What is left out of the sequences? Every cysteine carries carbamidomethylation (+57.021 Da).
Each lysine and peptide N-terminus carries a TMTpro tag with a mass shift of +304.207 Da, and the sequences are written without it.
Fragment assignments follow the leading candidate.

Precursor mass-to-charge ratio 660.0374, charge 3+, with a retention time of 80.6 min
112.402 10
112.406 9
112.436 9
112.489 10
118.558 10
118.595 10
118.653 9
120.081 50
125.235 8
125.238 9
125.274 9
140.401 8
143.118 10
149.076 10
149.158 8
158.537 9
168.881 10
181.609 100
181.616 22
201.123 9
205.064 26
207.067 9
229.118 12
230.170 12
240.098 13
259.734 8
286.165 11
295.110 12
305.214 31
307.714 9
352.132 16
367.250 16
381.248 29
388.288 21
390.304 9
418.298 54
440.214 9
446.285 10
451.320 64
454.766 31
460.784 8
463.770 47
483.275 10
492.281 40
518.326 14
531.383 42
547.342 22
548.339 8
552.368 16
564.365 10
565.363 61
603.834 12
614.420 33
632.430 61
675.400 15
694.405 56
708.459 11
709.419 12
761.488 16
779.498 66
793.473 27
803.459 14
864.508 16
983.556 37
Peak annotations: 451.320 = y1, 565.363 = y2, 694.405 = y3, 793.473 = y4, 864.508 = y5, 418.298 = b1, 531.383 = b2, 632.430 = b3, 779.498 = b4, 983.556 = b6, 548.339 = y2-NH3, 614.420 = b3-H2O, 761.488 = b4-H2O, 390.304 = a1, 201.123 = internal VE-CO, 205.064 = internal M(+15.99)G, 229.118 = internal VE, 295.110 = internal FM(+15.99), 352.132 = internal FM(+15.99)G, 120.081 = immonium F, 305.214 = cleaved tag
Peptide: LLTFM(+15.99)GMAVENK
Confidence in the match: very high, 99%
Molecular formula: C76[13C]14H150N16[15N]4O24S2 | Bonds covered: 10 of 11 | Source protein: Eukaryotic translation initiation factor 3 subunit M (EIF3M, Q7L2H7) | Position in protein: 279-290 | Taxon: Homo sapiens

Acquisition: Species of origin: Homo sapiens. Conditions of this sample: material: Merkel cell carcinoma cells. Enzymatic digestion was performed using trypsin. For these measurements the instrument was Orbitrap Eclipse and fragmentation was done by HCD.